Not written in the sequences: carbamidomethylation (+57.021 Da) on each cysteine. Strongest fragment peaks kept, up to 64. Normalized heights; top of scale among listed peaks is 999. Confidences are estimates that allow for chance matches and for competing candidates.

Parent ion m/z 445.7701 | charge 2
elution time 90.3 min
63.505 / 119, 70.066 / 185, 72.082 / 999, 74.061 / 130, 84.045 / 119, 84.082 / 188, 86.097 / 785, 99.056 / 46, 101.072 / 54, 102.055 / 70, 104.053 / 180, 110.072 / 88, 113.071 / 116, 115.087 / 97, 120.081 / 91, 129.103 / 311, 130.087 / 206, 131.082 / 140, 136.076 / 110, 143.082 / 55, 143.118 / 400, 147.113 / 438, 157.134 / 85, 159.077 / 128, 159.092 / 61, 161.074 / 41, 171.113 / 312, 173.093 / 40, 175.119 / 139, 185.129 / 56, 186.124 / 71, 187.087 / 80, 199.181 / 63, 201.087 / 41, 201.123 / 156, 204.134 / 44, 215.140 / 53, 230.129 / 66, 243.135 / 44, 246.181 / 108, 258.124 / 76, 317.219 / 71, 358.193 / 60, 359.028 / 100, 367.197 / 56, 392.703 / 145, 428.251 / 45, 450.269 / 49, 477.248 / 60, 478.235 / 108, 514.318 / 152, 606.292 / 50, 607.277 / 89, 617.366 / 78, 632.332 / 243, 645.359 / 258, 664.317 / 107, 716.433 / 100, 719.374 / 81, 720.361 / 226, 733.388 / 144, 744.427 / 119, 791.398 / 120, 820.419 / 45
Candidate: RILMMVK, likely
Interpreted peaks:
- imm V, 72.082
- imm K-NH3, 84.082
- imm L/I, 86.097
- imm M, 104.053
- y1-H2O, 129.103
- y1-NH3, 130.087
- y1, 147.113
- y2, 246.181
- b4, 514.318
- a5, 617.366
- b5, 645.359
- a6, 716.433
- b6, 744.427

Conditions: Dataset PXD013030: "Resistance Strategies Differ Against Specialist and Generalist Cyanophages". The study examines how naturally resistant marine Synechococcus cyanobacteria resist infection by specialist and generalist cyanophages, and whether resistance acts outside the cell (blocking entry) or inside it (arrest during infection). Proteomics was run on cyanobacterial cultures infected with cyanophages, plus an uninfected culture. Proteins were cut into peptides with trypsin. Spectra from Q Exactive, fragmentation method HCD.